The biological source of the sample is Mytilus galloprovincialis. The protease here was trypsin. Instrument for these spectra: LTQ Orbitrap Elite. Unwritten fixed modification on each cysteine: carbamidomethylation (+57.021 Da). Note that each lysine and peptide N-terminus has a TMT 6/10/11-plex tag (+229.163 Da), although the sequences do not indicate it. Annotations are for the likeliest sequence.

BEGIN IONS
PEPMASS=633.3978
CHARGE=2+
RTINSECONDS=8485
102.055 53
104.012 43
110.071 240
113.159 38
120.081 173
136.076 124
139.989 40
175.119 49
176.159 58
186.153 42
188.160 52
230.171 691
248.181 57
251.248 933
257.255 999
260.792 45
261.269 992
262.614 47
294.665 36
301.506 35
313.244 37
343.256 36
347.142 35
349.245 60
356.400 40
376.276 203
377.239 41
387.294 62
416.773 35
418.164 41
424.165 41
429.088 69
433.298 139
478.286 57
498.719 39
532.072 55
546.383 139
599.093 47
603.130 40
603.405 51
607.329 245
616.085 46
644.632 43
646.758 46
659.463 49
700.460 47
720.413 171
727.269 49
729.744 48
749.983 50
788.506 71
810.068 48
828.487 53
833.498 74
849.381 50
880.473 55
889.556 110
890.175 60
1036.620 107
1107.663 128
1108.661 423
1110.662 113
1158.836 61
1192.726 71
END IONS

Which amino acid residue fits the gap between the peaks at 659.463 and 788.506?
With a residue mass of 129.043, glutamate (E) matches the gap of 129.043.

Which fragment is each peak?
{"y1": 376.276, "y2": 433.298, "y3": 546.383, "y4": 659.463, "y5": 788.506, "y6": 889.556, "b1": 377.239, "b2": 478.286, "b3": 607.329, "b4": 720.413, "b5": 833.498, "a1": 349.245, "imm. E": 102.055, "imm. F": 120.081, "whole tag": 230.171}

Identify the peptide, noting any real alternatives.
- FTELIGK (confidence 99%)

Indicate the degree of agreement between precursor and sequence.
The m/z calculates to 633.3971, so the error is +1.1 ppm.